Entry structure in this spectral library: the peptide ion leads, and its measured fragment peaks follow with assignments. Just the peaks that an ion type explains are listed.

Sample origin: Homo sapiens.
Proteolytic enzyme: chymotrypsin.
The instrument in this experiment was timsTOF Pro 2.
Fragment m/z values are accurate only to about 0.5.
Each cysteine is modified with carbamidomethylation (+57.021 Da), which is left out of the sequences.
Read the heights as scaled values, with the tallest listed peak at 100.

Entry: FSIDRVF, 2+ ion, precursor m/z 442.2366
207.1[4.47] <a2>
404.3[2.26] <y3-NH3>
421.3[2.99] <y3>
536.3[26.71] <y4>
649.4[73.00] <y5>
690.4[2.52] <a6>
718.4[10.35] <b6>
736.4[100.00] <y6>
Reliability: 99%

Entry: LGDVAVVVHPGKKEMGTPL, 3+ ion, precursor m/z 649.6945
229.2[8.53] <y2>
286.2[23.91] <b3>
357.2[26.17] <a4>
385.2[21.95] <b4>
386.3[4.46] <b4 iso1>
456.3[9.42] <b5>
555.3[8.25] <b6>
643.7[8.89] <precursor-H2O(3+)>
696.9[22.88] <y13(2+)>
746.4[52.59] <y14(2+)>
753.5[4.35] <b8>
775.4[4.14] <y7>
781.9[100.00] <y15(2+)>
831.5[20.20] <y16(2+)>
889.0[18.98] <y17(2+)>
908.5[12.56] <b18(2+) or y18-H2O(2+)>
917.5[77.88] <y18(2+)>
1057.6[14.21] <y10>
1058.6[6.35] <y10 iso1>
Reliability: 99%